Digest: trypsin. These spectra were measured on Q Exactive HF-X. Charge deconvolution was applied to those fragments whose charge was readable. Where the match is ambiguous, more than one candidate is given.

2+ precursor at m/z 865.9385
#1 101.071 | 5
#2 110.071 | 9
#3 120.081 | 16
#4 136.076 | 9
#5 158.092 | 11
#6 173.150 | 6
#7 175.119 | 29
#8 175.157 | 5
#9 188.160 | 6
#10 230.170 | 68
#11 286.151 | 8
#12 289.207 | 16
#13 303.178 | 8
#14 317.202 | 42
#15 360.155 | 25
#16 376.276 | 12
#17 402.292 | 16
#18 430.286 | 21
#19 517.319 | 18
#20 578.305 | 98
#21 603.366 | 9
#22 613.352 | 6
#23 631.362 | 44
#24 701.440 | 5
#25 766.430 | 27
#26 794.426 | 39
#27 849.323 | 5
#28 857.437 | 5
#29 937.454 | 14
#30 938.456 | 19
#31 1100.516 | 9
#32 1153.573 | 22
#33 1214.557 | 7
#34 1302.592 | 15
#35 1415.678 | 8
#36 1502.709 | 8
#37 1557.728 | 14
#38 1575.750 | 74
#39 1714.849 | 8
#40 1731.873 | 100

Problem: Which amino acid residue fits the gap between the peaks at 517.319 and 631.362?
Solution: A residue mass of 114.043, that of asparagine (N), matches the observed gap of 114.043.

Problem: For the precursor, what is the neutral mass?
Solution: In daltons, 1729.862, from (m/z − 1.00728) × 2.

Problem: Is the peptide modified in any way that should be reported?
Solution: Yes, the following: a TMT 6/10/11-plex tag on the N-terminus.

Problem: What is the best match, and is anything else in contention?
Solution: (tmt)-SLSNYPFDFQGAR
Chance of being right: 99%
Next best: nothing close

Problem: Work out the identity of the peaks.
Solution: y5 578.31 | intact tag 230.17 | b4 631.36 | b1 317.20 | b5 794.43 | y1 175.12 | a5 766.43 | int(PFD) 360.16 | b8 1153.57 | b2 430.29 | b3 517.32 | a2 402.29 | imm(F) 120.08 | a1 289.21 | y8 937.45 | y1-NH3 158.09 | imm(Y) 136.08 | y9 1100.52 | a4 603.37 | y3-NH3 286.15 | y3 303.18 | y10 1214.56 | b4-H2O 613.35 | imm(Q) 101.07

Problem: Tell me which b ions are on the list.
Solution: b1, b2, b3, b4, b5 and b8.